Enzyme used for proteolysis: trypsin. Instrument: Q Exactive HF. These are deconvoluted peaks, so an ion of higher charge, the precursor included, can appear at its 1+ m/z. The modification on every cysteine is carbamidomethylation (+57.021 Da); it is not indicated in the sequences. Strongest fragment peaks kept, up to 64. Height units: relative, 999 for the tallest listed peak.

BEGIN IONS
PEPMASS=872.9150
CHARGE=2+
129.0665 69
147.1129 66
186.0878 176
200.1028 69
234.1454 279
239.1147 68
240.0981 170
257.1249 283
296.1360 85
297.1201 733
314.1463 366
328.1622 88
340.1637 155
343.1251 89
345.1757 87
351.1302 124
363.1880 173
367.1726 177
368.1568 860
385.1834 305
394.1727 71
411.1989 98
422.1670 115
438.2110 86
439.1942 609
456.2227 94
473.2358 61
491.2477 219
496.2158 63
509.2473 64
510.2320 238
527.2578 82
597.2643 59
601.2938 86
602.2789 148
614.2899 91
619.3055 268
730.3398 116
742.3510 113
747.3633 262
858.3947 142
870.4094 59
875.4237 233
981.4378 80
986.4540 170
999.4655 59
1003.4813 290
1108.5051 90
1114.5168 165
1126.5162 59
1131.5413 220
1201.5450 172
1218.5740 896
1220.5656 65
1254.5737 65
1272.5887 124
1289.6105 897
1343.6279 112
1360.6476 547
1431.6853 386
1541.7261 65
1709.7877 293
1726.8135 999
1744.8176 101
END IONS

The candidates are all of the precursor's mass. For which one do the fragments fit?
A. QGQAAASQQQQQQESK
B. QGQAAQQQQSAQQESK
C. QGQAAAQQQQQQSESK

Answer: A, QGQAAASQQQQQQESK. Per candidate, the matched b and y ions number 23 for A, 14 for B and 12 for C.

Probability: 99%
Fragment assignments: 147.1129: y1, 186.0878: b2, 200.1028: internal QA, 234.1454: y2, 257.1249: internal QQ, 296.1360: b3-H2O, 297.1201: b3-NH3, 314.1463: b3, 328.1622: internal GQAA, 345.1757: y3-H2O, 363.1880: y3, 367.1726: b4-H2O, 368.1568: b4-NH3, 385.1834: b4, 438.2110: b5-H2O, 439.1942: b5-NH3, 456.2227: b5, 473.2358: y4-H2O, 491.2477: y4, 509.2473: b6-H2O, 510.2320: b6-NH3, 527.2578: b6, 597.2643: b7-NH3, 601.2938: y5-H2O, 602.2789: y5-NH3, 614.2899: b7, 619.3055: y5, 730.3398: y6-NH3, 742.3510: b8, 747.3633: y6, 858.3947: y7-NH3, 870.4094: b9, 875.4237: y7, 981.4378: b10-NH3, 986.4540: y8-NH3, 1003.4813: y8, 1108.5051: b11-H2O, 1114.5168: y9-NH3, 1126.5162: b11, 1131.5413: y9, 1201.5450: y10-NH3, 1218.5740: y10, 1254.5737: b12, 1272.5887: y11-NH3, 1289.6105: y11, 1343.6279: y12-NH3, 1360.6476: y12, 1431.6853: y13, 1541.7261: y14-H2O, 1744.8176: prec